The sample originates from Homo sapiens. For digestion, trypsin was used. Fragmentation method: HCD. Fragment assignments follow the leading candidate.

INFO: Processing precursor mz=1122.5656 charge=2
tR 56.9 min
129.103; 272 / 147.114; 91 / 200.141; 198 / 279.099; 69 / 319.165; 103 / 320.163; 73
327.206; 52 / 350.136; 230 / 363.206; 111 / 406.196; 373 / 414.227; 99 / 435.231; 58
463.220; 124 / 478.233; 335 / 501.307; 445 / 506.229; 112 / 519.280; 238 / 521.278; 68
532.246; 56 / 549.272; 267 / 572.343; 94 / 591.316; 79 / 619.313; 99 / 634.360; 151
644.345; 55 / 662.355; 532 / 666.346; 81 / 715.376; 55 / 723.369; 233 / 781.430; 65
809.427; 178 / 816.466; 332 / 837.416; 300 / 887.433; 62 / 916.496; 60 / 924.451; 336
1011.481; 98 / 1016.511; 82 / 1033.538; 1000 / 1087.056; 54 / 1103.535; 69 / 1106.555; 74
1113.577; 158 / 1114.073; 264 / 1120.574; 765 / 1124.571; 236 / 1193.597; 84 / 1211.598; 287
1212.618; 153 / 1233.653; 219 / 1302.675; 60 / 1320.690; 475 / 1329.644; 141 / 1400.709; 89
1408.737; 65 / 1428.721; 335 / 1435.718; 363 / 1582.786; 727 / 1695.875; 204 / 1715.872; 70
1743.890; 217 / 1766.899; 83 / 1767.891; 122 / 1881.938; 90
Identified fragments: y10 = 1033.538, y11 = 1120.574, y15 = 1582.786, b6 = 662.355, y13 = 1320.690, y4 = 406.196, y14 = 1435.718, b8 = 924.451, b4 = 478.233, y8 = 837.416, b11 = 1211.598, y1-H2O = 129.103, b5 = 549.272, precursor-H2O++ isotope = 1114.073, y5 = 519.280, b10 = 1124.571, y7 = 723.369, int(YDA) = 350.136, y12 = 1233.653, y16 = 1695.875, b2 = 200.141, b7 = 809.427, precursor-H2O++ = 1113.577, a6 = 634.360, int(YDAI) = 463.220, y17 isotope = 1767.891, b3 = 363.206, y3 = 319.165, b9 = 1011.481, y1 = 147.114, y18 = 1881.938, b11-H2O = 1193.597, y17 = 1766.899, y10-NH3 = 1016.511, y6 = 666.346, b10-H2O = 1106.555, y11-NH3 = 1103.535, int(YD) = 279.099, a5 = 521.278, a7 = 781.430, y13-H2O = 1302.675, b5-NH3 = 532.246, b6-H2O = 644.345, y20++ = 1087.056
Ranked matches: {"AKYDAIFDSLSPVNGFLSGDK": "99%"}
Mods: none; Theoretical neutral mass: 2243.1110 Da; Precursor mass error: +2.5 ppm; Cleavages seen: 18 of 20; Source protein: Epidermal growth factor receptor substrate 15 (EPS15, P42566); Residues the ladder does not order: P12-V13, G19-D20